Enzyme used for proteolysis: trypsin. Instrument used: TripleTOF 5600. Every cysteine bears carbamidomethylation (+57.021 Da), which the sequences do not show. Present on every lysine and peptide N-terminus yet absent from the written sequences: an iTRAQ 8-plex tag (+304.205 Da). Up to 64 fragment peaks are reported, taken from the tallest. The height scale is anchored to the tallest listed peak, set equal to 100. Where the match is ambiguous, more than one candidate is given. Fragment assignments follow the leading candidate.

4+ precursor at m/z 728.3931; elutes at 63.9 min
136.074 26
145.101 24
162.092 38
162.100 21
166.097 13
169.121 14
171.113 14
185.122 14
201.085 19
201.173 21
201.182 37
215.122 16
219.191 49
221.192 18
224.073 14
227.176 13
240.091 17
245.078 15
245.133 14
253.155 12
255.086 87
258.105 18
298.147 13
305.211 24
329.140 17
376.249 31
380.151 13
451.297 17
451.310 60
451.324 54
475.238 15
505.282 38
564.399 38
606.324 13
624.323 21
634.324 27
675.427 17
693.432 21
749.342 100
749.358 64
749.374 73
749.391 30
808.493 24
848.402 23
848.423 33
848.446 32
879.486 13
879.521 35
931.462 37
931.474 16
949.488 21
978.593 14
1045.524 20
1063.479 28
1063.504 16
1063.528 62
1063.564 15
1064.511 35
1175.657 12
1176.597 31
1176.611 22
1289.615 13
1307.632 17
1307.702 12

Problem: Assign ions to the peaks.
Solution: y1+ = 451.324 | y2+ = 564.399 | y3+ = 693.432 | y5+ = 879.521 | y6+ = 978.593 | b1+ = 376.249 | b3+ = 634.324 | b4+ = 749.358 | b5+ = 848.423 | b6+ = 949.488 | b7+ = 1063.528 | b8+ = 1176.611 | b9+ = 1307.632 | y3-H2O+ = 675.427 | b6-H2O+ = 931.462 | b7-H2O+ = 1045.524 | b9-H2O+ = 1289.615 | whole tag = 305.211

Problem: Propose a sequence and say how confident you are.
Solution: {"AEEDVTNIMLLAEQAVADELK": "99%"}

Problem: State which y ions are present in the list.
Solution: y1, y2, y3, y5 and y6.

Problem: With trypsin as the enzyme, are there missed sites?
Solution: Zero missed sites.

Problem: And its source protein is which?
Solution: RCK N-terminal domain-containing protein (Ahy_A08g037452, A0A445BQU0), residues 358 to 378 (shared; other genes: 1).